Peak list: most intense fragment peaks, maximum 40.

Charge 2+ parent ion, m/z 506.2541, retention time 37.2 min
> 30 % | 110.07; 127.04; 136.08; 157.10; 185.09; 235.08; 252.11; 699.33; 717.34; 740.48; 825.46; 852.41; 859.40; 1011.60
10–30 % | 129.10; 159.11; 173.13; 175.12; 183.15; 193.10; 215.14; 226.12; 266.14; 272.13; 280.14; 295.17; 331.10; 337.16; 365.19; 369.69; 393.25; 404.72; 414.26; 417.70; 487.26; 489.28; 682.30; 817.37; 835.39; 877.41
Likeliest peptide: NHIGHTGYL (0.98)
Formula: C45H66N14O13
Monoisotopic mass: 1010.4934 Da
Error: +0.3 ppm
Explained intensity: 36%
Bond coverage: 4 of 8
Organism: Homo sapiens
Marked peaks: 110.07 (imm(H)); 136.08 (imm(Y)); 235.08 (b2-17); 252.11 (b2); 280.14 (b5(2+)); 295.17 (y2); 365.19 (b3); 699.33 (b7-18); 717.34 (b7)

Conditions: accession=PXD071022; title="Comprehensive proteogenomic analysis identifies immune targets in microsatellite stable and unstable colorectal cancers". Biological source: Homo sapiens. Sample conditions: material: primary tumor tissue (colon); clinical group: colorectal adenocarcinoma; extract: HLA class I peptides (W6/32 immunoprecipitation). Sample preparation did not include digestion with a protease. Spectrometer: Orbitrap Ascend.